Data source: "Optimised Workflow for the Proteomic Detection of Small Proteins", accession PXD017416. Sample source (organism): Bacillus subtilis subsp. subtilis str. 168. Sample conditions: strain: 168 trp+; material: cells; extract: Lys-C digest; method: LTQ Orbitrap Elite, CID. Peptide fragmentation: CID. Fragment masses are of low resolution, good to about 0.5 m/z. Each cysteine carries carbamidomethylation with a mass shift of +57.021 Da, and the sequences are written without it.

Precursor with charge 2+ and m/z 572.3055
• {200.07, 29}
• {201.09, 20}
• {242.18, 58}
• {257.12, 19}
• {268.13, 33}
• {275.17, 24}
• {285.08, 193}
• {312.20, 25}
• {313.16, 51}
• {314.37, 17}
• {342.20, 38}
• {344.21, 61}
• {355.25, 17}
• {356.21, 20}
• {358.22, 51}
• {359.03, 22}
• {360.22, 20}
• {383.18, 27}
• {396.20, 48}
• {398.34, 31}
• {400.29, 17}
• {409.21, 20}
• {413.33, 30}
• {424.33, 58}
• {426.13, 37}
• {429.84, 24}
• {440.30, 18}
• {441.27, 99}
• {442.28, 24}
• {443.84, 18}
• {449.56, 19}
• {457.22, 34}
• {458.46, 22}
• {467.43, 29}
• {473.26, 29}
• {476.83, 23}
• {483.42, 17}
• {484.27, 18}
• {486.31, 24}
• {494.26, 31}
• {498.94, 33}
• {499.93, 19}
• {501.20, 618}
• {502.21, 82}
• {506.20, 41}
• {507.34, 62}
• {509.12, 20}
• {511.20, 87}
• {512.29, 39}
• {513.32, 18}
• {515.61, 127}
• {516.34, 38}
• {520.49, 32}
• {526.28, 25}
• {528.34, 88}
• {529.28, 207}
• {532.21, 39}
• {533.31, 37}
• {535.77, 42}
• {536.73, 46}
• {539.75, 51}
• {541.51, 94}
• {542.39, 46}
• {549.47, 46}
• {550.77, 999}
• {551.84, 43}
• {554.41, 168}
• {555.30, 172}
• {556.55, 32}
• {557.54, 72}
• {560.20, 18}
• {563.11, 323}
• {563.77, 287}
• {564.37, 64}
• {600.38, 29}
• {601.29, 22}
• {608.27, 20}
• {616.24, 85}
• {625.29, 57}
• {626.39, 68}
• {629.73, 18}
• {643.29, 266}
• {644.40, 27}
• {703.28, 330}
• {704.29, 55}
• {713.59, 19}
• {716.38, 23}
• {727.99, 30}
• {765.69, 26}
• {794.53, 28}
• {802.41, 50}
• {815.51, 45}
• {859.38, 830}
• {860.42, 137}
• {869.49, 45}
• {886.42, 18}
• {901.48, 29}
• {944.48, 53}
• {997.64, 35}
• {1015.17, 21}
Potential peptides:
  LK[Carbamyl]GVSDPEQK (50%)
  [Carbamyl]-LKGVSDPEQK (35%)
These differ only in where the modification sits.
Precursor neutral mass: 1142.596 Da
Annotation (best match): 275.17 [y2+], 501.20 [y4+], 616.24 [y5+], 703.28 [y6+], 802.41 [y7+], 859.38 [y8+], 515.61 [y9++], 285.08 [b2+], 342.20 [b3+], 441.27 [b4+], 528.34 [b5+], 643.29 [b6+], 869.49 [b8+], 268.13 [b2-NH3+], 511.20 [b5-NH3+], 625.29 [b6-H2O+], 413.33 [a4+], 563.11 [p-H2O++], 442.28 [b4+ 13C], 502.21 [y4+ 13C], 512.29 [b5-NH3+ 13C], 644.40 [b6+ 13C], 704.29 [y6+ 13C], 860.42 [y8+ 13C]